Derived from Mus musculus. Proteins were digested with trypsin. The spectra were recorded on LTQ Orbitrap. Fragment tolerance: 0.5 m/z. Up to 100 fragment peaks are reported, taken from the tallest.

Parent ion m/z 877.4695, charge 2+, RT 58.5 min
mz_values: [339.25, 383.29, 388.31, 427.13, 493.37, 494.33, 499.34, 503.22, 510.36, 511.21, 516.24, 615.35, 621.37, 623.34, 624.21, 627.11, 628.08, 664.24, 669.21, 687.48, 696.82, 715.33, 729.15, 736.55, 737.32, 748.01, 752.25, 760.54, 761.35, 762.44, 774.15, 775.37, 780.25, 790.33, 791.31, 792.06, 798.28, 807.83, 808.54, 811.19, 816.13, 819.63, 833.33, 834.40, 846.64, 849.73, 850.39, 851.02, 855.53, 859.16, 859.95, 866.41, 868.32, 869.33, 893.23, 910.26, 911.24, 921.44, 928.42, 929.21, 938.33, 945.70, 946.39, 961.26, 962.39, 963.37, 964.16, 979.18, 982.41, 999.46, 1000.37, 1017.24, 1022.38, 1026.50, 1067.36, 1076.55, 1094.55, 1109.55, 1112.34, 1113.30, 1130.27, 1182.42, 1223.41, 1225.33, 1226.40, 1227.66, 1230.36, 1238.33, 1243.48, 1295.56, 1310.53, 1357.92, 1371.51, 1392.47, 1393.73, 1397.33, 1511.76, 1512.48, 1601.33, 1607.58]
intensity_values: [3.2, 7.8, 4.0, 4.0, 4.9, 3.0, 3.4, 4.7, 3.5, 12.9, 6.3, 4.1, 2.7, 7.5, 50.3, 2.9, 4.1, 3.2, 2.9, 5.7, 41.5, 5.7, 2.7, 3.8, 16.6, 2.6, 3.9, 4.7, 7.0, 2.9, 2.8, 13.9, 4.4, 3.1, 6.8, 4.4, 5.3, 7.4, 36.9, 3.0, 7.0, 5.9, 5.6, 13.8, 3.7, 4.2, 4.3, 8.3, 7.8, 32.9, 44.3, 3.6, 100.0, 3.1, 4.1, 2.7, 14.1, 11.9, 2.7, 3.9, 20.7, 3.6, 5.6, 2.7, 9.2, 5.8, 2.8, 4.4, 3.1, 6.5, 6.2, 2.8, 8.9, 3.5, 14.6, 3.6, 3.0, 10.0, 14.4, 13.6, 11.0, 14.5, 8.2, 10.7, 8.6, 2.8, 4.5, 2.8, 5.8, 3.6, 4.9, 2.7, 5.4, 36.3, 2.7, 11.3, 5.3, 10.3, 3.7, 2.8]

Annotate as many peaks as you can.
511.21 (y4), 624.21 (y5 +L), 737.32 (y6 +I), 808.54 (y7 +A), 921.44 (y8 +I), 1022.38 (y9 +T), 1109.55 (y10 +S), 1223.41 (y11 +N), 1310.53 (y12 +S), 1397.33 (y13 +S), 1512.48 (y14 +D), 833.33 (b8), 946.39 (b9 +I), 1017.24 (b10 +A), 1130.27 (b11 +I), 1243.48 (b12 +L), 1371.51 (b13 +Q), 790.33 (y7-18), 791.31 (y7-17), 427.13 (b4-17), 627.11 (b6-18), 628.08 (b6-17), 816.13 (b8-17), 928.42 (b9-18), 929.21 (b9-17), 999.46 (b10-18), 1112.34 (b11-18), 1225.33 (b12-18), 868.32 (prec-18^2), 1226.40 (b12-18+i)

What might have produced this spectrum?
QLDSSNSTIAILQTEK(+6.02)
Confidence: confident